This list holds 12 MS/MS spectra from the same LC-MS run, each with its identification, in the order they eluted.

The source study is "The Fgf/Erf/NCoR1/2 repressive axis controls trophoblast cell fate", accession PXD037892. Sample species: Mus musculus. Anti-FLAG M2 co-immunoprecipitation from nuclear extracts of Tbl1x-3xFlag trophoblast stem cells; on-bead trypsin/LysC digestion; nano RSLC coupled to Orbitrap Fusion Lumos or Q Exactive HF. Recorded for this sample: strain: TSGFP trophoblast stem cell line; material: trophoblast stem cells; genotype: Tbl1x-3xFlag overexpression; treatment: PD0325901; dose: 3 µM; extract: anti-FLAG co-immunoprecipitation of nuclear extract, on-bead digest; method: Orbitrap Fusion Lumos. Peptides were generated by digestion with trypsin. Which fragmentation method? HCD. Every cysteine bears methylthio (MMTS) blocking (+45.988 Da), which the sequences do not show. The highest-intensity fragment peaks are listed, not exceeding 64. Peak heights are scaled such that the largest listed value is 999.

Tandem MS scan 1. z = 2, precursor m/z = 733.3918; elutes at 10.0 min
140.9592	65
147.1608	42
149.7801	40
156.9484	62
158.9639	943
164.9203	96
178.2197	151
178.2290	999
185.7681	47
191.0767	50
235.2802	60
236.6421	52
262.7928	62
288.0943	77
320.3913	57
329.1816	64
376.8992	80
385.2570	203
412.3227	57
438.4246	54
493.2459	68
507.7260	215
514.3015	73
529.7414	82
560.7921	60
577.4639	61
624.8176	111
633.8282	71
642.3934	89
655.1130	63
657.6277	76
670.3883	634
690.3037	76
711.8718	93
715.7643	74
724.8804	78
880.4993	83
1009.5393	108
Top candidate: AKEQETHKEPIR (0.99)
Molecular formula: C62H104N20O21; Bonds covered: 7 of 11; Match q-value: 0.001
Peak annotations:
385.2570,y3
514.3015,y4
642.3934,y5
880.4993,y7
1009.5393,y8
633.8282,y10(2+)
329.1816,b3
560.7921,y9-17(2+)
624.8176,y10-18(2+)
724.8804,prec-17(2+)

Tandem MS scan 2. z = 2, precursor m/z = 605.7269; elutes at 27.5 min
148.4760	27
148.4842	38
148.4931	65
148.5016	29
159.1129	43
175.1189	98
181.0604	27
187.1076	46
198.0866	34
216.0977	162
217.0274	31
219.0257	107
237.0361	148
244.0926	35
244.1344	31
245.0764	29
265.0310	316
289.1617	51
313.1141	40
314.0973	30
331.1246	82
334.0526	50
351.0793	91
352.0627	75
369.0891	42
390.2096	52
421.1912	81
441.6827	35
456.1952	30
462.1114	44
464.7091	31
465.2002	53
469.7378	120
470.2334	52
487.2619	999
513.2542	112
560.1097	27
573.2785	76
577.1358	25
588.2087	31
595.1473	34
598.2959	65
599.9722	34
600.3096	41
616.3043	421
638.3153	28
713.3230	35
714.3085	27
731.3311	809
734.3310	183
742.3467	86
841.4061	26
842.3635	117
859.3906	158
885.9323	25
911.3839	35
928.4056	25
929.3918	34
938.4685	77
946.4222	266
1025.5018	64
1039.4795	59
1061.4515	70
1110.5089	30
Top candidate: CDSQDEPTNR (0.99)
Molecular formula: C44H71N15O21S2; Bonds covered: 9 of 9; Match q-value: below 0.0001
Peak annotations:
175.1189,y1
289.1617,y2
390.2096,y3
487.2619,y4
616.3043,y5
731.3311,y6
859.3906,y7
946.4222,y8
1061.4515,y9
265.0310,b2
352.0627,b3
595.1473,b5
470.2334,y4-17
598.2959,y5-18
713.3230,y6-18
714.3085,y6-17
842.3635,y7-17
421.1912,y7-18(2+)
928.4056,y8-18
929.3918,y8-17
464.7091,y8-18(2+)
465.2002,y8-17(2+)
334.0526,b3-18
462.1114,b4-18
577.1358,b5-18
237.0361,a2
198.0866,internal SQ-18
216.0977,internal SQ
244.0926,internal QD
245.0764,internal DE
313.1141,internal DSQ-18
331.1246,internal DSQ

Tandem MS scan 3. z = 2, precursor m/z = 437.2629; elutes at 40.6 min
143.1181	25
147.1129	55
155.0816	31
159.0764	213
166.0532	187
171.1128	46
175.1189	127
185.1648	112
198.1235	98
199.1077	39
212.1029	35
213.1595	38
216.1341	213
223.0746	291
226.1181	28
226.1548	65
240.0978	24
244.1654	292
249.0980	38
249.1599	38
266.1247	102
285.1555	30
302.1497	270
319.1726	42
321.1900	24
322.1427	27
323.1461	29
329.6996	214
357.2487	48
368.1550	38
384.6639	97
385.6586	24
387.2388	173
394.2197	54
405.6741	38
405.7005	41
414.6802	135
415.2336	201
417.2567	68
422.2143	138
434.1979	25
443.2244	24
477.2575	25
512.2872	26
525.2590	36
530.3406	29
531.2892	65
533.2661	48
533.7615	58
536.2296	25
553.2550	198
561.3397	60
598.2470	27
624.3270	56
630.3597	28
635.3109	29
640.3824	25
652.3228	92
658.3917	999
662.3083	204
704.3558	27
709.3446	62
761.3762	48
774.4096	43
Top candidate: SKPGFLPK (0.98)
Molecular formula: C42H68N10O10; Bonds covered: 5 of 7; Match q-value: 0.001
Peak annotations:
147.1129,y1
244.1654,y2
357.2487,y3
561.3397,y5
658.3917,y6
329.6996,y6(2+)
216.1341,b2
630.3597,b6
226.1548,y2-18
321.1900,y6-17(2+)
198.1235,b2-18
199.1077,b2-17
302.1497,internal PGF
415.2336,internal PGFL
512.2872,internal PGFLP

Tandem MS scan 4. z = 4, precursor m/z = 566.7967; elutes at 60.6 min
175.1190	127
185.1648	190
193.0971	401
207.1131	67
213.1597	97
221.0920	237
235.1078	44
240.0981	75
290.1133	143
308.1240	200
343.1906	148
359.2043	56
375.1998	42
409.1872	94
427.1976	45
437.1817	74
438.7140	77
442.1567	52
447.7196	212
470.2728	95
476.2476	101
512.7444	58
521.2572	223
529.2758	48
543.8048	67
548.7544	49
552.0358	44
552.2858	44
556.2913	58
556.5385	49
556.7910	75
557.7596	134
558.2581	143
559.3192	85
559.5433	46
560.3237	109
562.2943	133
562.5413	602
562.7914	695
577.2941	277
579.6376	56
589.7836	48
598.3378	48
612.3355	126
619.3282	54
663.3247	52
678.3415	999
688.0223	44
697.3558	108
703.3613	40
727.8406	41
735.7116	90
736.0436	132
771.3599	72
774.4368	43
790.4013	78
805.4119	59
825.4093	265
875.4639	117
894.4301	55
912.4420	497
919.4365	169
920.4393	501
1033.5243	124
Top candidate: RRPSLLSEFHPGSDRPQER (0.99)
Molecular formula: C96H154N34O30; Bonds covered: 9 of 18; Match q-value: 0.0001
Peak annotations:
175.1190,y1
529.2758,y4
343.1906,y5(2+)
521.2572,y9(2+)
589.7836,y10(2+)
663.3247,y11(2+)
727.8406,y12(2+)
771.3599,y13(2+)
703.3613,y18(3+)
470.2728,b8(2+)
543.8048,b9(2+)
612.3355,b10(2+)
790.4013,b14(2+)
697.3558,b18(3+)
512.7444,y9-17(2+)
919.4365,y16-17(2+)
562.2943,prec-18(4+)
562.5413,prec-17(4+)
562.7914,prec-17(4+) M+1

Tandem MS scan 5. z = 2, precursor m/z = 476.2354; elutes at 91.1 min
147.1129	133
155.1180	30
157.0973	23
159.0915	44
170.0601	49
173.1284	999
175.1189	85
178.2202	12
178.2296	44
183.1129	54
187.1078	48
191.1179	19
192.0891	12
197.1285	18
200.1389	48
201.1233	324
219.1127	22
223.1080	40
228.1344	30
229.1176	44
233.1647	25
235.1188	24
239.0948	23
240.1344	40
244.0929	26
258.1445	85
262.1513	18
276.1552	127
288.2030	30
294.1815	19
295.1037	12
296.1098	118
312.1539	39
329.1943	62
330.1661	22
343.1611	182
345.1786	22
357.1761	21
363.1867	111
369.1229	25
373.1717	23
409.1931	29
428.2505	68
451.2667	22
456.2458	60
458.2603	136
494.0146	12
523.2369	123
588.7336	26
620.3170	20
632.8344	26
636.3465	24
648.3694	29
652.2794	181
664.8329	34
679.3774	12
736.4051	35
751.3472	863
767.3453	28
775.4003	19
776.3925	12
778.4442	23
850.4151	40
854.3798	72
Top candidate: TVVENICK (0.99)
Molecular formula: C39H70N10O13S2; Bonds covered: 7 of 7; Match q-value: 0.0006
Peak annotations:
147.1129,y1
296.1098,y2
409.1931,y3
523.2369,y4
652.2794,y5
751.3472,y6
850.4151,y7
201.1233,b2
183.1129,b2-18
173.1284,a2
200.1389,internal NI-28
228.1344,internal NI
229.1176,internal VE
244.0929,internal EN
343.1611,internal VEN
357.1761,internal ENI
456.2458,internal VENI

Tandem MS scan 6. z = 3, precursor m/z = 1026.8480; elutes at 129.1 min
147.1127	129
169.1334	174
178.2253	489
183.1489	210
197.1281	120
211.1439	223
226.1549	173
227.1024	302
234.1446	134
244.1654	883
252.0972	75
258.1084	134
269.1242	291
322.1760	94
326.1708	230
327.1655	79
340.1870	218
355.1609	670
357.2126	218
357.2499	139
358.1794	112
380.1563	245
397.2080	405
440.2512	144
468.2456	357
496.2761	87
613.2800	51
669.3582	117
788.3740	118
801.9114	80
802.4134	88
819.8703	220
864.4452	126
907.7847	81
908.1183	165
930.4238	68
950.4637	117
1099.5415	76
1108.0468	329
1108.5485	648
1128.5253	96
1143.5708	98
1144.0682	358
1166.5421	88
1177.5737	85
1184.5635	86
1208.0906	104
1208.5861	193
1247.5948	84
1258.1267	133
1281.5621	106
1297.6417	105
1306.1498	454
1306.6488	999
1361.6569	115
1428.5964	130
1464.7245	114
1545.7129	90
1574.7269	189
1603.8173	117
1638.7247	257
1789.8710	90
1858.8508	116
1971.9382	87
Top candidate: LPEQPVEAPSEIADSSMTRPQESLELPK (0.90)
Molecular formula: C132H216N34O48S; Bonds covered: 11 of 27; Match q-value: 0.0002
Peak annotations:
147.1127,y1
244.1654,y2
357.2499,y3
801.9114,y14(2+)
1108.0468,y20(2+)
1143.5708,y21(2+)
1208.0906,y22(2+)
1306.1498,y24(2+)
211.1439,b2
340.1870,b3
468.2456,b4
864.4452,b8
1177.5737,b11
1361.6569,b25(2+)
226.1549,y2-18
1099.5415,y20-17(2+)
1297.6417,y24-17(2+)
322.1760,b3-18
183.1489,a2
440.2512,a4
326.1708,internal PVE
355.1609,internal PEQ
397.2080,internal PVEA
613.2800,internal PSEIAD
802.4134,y14(2+) M+1
1108.5485,y20(2+) M+1
1208.5861,y22(2+) M+1
1306.6488,y24(2+) M+1

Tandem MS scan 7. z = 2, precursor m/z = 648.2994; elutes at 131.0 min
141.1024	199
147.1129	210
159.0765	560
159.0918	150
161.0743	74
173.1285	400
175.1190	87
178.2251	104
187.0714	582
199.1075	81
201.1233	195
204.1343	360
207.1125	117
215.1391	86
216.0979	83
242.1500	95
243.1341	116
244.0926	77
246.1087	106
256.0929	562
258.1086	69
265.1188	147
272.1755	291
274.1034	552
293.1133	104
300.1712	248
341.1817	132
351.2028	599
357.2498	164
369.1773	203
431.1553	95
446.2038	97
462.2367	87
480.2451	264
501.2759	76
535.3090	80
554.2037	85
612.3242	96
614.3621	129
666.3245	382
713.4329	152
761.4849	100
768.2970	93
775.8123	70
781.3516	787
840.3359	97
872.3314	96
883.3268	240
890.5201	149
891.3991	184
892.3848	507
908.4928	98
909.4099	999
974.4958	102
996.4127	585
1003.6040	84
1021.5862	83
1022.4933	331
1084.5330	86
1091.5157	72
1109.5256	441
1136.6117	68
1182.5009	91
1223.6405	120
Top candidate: DASLQDWEFGK (0.99)
Molecular formula: C58H82N14O20; Bonds covered: 9 of 10; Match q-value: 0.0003
Peak annotations:
147.1129,y1
204.1343,y2
351.2028,y3
480.2451,y4
666.3245,y5
781.3516,y6
909.4099,y7
1022.4933,y8
1109.5256,y9
187.0714,b2
274.1034,b3
462.2367,y4-18
891.3991,y7-18
892.3848,y7-17
446.2038,y7-18(2+)
1091.5157,y9-18
256.0929,b3-18
369.1773,b4-18
159.0765,a2
246.1087,a3
173.1285,internal SL-28
201.1233,internal SL
216.0979,internal QD-28
242.1500,internal LQ
244.0926,internal QD
431.1553,internal DWE
159.0918,imm W

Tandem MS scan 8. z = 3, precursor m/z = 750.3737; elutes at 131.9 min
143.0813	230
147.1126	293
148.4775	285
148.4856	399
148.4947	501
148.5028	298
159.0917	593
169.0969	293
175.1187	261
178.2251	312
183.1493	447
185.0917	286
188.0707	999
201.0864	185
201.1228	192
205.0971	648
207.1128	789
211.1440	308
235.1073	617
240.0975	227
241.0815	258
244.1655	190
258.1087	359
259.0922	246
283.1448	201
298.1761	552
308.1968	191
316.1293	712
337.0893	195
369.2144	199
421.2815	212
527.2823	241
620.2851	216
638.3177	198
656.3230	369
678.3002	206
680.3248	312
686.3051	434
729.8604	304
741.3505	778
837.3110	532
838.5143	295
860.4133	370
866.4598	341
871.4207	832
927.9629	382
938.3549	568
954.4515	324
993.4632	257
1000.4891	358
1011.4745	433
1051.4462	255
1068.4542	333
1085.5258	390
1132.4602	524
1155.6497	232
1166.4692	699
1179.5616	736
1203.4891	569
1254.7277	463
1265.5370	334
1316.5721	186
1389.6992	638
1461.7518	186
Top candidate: AAAEKPEEQGPAPLPISTQEW (0.90)
Molecular formula: C100H153N25O34; Bonds covered: 6 of 20; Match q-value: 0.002
Peak annotations:
205.0971,y1
860.4133,y7
143.0813,b2
954.4515,b9
1011.4745,b10
1179.5616,b12
1389.6992,b14
316.1293,y2-18
680.3248,b7-17
993.4632,b10-18
298.1761,internal PIS
308.1968,internal PLP
421.2815,internal PLPI
527.2823,internal PISTQ
656.3230,internal PISTQE
159.0917,imm W

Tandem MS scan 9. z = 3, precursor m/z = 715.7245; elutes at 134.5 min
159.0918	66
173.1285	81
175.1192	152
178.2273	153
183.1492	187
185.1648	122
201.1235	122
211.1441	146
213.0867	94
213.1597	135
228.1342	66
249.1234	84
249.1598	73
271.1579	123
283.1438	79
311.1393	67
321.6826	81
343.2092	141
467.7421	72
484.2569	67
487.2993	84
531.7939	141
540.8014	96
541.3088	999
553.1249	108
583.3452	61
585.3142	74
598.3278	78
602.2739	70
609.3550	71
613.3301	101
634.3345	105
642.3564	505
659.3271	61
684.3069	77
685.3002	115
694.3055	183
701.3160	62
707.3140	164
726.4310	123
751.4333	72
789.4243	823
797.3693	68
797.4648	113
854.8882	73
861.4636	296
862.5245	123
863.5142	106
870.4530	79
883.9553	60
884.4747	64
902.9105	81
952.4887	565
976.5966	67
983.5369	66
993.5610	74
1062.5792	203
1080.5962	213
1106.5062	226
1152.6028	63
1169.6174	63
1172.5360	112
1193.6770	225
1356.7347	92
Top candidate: LPPKVESLESLYFTPTPAR (0.99)
Molecular formula: C100H157N23O29; Bonds covered: 11 of 18; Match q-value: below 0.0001
Peak annotations:
175.1192,y1
343.2092,y3
541.3088,y5
271.1579,y5(2+)
642.3564,y6
321.6826,y6(2+)
789.4243,y7
952.4887,y8
1152.6028,y10
613.3301,y16(3+)
211.1441,b2
751.4333,b7
993.5610,b9
1080.5962,b10
540.8014,b10(2+)
1193.6770,b11
1356.7347,b12
467.7421,y8-18(2+)
1062.5792,b10-18
531.7939,b10-18(2+)
183.1492,a2
173.1285,internal SL-28
201.1235,internal SL
249.1234,internal FT
283.1438,internal YF-28
311.1393,internal YF

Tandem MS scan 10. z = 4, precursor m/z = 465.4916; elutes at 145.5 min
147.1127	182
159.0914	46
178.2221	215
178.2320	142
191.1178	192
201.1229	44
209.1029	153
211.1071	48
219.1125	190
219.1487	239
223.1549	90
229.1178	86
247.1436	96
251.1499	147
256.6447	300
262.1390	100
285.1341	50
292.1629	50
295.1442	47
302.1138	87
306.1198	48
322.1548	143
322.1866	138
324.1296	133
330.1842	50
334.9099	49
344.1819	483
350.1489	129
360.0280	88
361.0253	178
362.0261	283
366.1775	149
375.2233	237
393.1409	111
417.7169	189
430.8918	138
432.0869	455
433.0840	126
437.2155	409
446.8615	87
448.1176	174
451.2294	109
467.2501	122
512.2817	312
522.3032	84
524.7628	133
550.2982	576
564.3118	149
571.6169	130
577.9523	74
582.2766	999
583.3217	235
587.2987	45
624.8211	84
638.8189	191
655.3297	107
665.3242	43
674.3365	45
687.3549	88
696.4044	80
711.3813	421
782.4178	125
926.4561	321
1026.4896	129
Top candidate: HADILHFVDDLAHLDK (0.99)
Molecular formula: C84H127N23O25; Bonds covered: 14 of 15; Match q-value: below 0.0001
Peak annotations:
147.1127,y1
262.1390,y2
375.2233,y3
512.2817,y4
256.6447,y4(2+)
583.3217,y5
292.1629,y5(2+)
696.4044,y6
926.4561,y8
655.3297,y11(2+)
209.1029,b2
324.1296,b3
437.2155,b4
219.1125,b4(2+)
550.2982,b5
687.3549,b6
344.1819,b6(2+)
417.7169,b7(2+)
467.2501,b8(2+)
524.7628,b9(2+)
582.2766,b10(2+)
638.8189,b11(2+)
674.3365,b12(2+)
571.6169,b15(3+)
306.1198,b3-18
522.3032,a5
201.1229,internal DI-28
219.1487,internal FV-28
223.1549,internal LH-28
229.1178,internal DI
247.1436,internal FV
251.1499,internal LH
285.1341,internal HF
322.1866,internal LAH
366.1775,internal HLD

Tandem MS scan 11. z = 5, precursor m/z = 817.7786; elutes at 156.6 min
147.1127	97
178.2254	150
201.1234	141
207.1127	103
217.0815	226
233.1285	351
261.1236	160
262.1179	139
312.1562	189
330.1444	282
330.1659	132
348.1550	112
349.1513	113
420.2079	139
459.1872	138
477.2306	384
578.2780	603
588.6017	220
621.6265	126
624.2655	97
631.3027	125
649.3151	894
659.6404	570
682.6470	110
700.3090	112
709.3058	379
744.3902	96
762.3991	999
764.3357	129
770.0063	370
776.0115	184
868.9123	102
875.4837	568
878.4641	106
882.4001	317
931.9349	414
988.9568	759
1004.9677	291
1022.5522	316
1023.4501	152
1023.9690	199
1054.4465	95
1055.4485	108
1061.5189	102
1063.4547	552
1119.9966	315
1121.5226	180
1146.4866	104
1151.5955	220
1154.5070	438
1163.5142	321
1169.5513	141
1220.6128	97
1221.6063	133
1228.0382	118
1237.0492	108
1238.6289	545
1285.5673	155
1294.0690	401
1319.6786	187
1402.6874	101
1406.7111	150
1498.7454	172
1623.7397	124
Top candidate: SNNTSKPSHSVDAHTAEVNCLSFNPYSEFILATGSADK (0.90)
Molecular formula: C174H266N48O62S2; Bonds covered: 18 of 37; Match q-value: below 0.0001
Peak annotations:
147.1127,y1
420.2079,y4
477.2306,y5
578.2780,y6
649.3151,y7
762.3991,y8
875.4837,y9
1022.5522,y10
1151.5955,y11
1238.6289,y12
1498.7454,y14
882.4001,b17(2+)
588.6017,b17(3+)
931.9349,b18(2+)
621.6265,b18(3+)
988.9568,b19(2+)
659.6404,b19(3+)
1063.4547,b20(2+)
709.3058,b20(3+)
1119.9966,b21(2+)
1163.5142,b22(2+)
776.0115,b22(3+)
1237.0492,b23(2+)
1294.0690,b24(2+)
631.3027,y7-18
744.3902,y8-18
1220.6128,y12-18
1221.6063,y12-17
1023.4501,b10-17
1054.4465,b20-18(2+)
1154.5070,b22-18(2+)
1228.0382,b23-18(2+)
1285.5673,b24-17(2+)
201.1234,internal LS
217.0815,internal SE
233.1285,internal PY-28
261.1236,internal PY
262.1179,internal FN
330.1444,internal PYS-18
348.1550,internal PYS
349.1513,internal SFN
624.2655,internal PYSEF

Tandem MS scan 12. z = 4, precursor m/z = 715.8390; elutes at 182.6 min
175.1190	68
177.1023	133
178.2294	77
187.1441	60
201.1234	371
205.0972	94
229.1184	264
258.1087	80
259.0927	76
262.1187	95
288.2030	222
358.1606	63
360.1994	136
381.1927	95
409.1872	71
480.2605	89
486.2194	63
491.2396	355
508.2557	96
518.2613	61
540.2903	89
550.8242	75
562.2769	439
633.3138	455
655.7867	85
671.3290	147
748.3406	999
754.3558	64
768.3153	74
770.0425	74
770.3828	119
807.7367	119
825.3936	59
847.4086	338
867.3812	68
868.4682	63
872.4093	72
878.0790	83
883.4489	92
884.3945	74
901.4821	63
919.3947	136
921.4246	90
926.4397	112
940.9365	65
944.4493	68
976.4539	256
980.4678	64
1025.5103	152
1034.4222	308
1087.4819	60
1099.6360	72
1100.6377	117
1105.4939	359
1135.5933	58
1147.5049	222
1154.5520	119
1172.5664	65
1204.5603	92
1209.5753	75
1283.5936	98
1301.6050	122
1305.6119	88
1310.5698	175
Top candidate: VEESGEHVILGTGELYLDCVMHDLR (0.99)
Molecular formula: C122H194N32O41S3; Bonds covered: 14 of 24; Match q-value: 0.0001
Peak annotations:
175.1190,y1
288.2030,y2
540.2903,y4
671.3290,y5
919.3947,y7
1034.4222,y8
1147.5049,y9
1310.5698,y10
655.7867,y10(2+)
884.3945,y15(2+)
940.9365,y16(2+)
878.0790,y23(3+)
229.1184,b2
358.1606,b3
768.3153,b7
867.3812,b8
980.4678,b9
201.1234,a2